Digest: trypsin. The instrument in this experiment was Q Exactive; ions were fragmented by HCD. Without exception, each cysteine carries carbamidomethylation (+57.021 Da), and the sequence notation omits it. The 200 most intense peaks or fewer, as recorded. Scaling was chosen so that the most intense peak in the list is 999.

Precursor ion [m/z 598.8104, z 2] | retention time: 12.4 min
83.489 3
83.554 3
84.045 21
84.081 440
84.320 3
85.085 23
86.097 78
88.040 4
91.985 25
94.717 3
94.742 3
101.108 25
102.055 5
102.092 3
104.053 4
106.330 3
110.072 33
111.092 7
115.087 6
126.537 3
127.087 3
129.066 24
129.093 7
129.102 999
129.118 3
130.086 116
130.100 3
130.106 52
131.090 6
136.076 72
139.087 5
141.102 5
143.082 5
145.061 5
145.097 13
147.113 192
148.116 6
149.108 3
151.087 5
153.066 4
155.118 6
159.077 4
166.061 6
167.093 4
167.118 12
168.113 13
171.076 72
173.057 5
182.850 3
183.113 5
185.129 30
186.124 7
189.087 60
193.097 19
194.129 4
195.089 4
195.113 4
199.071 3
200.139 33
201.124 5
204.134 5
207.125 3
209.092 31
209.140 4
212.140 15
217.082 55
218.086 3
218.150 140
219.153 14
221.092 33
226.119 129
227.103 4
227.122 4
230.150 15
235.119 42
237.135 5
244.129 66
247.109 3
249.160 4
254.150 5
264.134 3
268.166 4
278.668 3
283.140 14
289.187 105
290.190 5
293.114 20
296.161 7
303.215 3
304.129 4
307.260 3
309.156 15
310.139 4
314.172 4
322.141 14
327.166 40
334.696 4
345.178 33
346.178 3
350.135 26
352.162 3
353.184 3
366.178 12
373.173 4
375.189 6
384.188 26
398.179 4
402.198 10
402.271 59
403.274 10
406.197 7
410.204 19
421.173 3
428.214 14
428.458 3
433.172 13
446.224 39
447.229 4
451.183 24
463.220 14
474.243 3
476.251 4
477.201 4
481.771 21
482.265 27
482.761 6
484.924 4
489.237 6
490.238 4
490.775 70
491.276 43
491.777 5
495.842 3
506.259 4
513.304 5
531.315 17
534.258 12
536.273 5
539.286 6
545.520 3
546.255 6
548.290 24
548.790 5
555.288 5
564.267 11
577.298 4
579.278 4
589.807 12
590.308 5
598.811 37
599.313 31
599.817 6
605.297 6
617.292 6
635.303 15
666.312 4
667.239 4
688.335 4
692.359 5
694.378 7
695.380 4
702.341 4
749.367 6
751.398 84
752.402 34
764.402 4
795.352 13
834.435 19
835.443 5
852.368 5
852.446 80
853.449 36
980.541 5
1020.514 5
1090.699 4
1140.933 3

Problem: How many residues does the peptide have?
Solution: Residue count: 11.

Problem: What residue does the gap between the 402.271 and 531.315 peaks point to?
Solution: The gap comes to 129.044. The residue that fits is glutamate (E), residue mass 129.043.

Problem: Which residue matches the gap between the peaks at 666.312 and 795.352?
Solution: The gap amounts to 129.040; the matching residue is glutamate (E) at residue mass 129.043.

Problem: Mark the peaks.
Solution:
- y1 +K, 147.113
- y2 +A, 218.150
- y3 +A, 289.187
- y4 +L, 402.271
- y5 +E, 531.315
- y6 +Y, 694.378
- y7 +G, 751.398
- y8 +T, 852.446
- y9 +K, 980.541
- y9^2+, 490.775
- y10^2+ +D, 548.290
- b2 +TD, 217.082
- b3 +K, 345.178
- b4 +T, 446.224
- b6 +GY, 666.312
- b7 +E, 795.352
- b7^2+, 398.179
- y1-H2O, 129.102
- y1-NH3, 130.086
- y2-H2O, 200.139
- y2-NH3, 201.124
- y5-H2O, 513.304
- y8-H2O, 834.435
- y9-H2O^2+, 481.771
- y9-NH3^2+, 482.265
- y10-H2O^2+, 539.286
- b2-H2O, 199.071
- b3-H2O, 327.166
- b4-H2O, 428.214
- a2, 189.087
- prec-H2O^2+, 589.807
- prec^2+, 598.811
- int ELA-H2O, 296.161
- int TGY-H2O, 304.129
- int ELA, 314.172
- int TGY, 322.141
- int GYE, 350.135
- int DKTG, 402.198
- int YEL, 406.197
- int TGYE, 451.183
- int GYEL, 463.220
- imm(E-H2O), 84.045
- imm(K-NH3), 84.081
- imm(L/I), 86.097
- imm(D), 88.040
- imm(K), 101.108
- imm(E), 102.055
- imm(Y), 136.076
- imm(K-NH3) isotope, 85.085
- y1-NH3 isotope, 131.090
- y1 isotope, 148.116
- b2 isotope, 218.086
- y2 isotope, 219.153
- y3 isotope, 290.190
- b3 isotope, 346.178
- y4 isotope, 403.274
- b4 isotope, 447.229
- y9^2+ isotope, 491.276
- y9^2+ 2nd isotope, 491.777
- y10^2+ isotope, 548.790
- prec-H2O^2+ isotope, 590.308
- prec^2+ isotope, 599.313
- prec^2+ 2nd isotope, 599.817
- y6 isotope, 695.380
- y7 isotope, 752.402
- y8-H2O isotope, 835.443
- y8 isotope, 853.449

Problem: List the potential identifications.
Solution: TDKTGYELAAK
Match confidence: 99%
Alternative assignments: none in contention

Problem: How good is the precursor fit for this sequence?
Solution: The deviation from the calculated m/z of 598.8115 is -1.9 ppm.

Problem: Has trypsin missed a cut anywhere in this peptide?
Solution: 1 in total, after K3.

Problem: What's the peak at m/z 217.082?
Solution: m/z 217.082 is b2: the first 2 residues (TD), charge 1+.

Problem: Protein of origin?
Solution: Outer membrane protein U (Q5QFW1), residues 252 to 262; number of other genes with the same peptide: 1.